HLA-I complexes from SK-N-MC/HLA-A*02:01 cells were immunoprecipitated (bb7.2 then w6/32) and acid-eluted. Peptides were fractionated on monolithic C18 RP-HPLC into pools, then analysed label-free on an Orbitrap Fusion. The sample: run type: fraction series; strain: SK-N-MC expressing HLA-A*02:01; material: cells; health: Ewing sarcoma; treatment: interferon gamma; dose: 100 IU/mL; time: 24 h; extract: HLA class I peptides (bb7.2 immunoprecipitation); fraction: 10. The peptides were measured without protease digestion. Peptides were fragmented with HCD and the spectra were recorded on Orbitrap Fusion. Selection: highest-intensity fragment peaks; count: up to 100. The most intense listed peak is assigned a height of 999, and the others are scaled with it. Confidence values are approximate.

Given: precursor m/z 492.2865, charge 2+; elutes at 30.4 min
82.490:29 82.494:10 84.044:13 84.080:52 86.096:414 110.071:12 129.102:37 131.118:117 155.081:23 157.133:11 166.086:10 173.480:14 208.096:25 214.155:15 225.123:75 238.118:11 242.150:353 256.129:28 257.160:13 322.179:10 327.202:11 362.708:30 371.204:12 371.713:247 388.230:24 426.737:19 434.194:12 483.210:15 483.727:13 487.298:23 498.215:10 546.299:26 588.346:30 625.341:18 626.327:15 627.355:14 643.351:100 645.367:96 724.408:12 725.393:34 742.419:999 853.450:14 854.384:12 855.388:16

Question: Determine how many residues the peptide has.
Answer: 9 residues.

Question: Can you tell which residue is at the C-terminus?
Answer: Valine (V)

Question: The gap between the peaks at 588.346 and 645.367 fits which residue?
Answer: It works out to 57.021, which fits glycine (G) (residue mass 57.021).

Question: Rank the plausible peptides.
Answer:
* IQPGTVNRV (near certain)

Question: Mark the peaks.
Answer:
y7: 742.419
Imm-L/I: 86.096
b2: 242.150
y7++: 371.713
y6: 645.367
b2-NH3: 225.123
y7-NH3: 725.393
y7-H2O++: 362.708
y5: 588.346
internal PGT: 256.129
y3: 388.230
internal PG: 155.081
y4: 487.298
y8-H2O++: 426.737
internal PGTVNR: 625.341
a2: 214.155
y6-H2O: 627.355
y8-NH3: 853.450
y2-NH3: 257.160
Imm-Q-NH3: 84.044
y7-H2O: 724.408
y3-NH3: 371.204
internal PGT-H2O: 238.118
b3-NH3: 322.179

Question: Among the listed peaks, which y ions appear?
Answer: y3, y4, y5, y6 and y7.

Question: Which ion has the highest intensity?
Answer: Peak m/z 742.419 -> y7: the last 7 residues (PGTVNRV), charge 1+.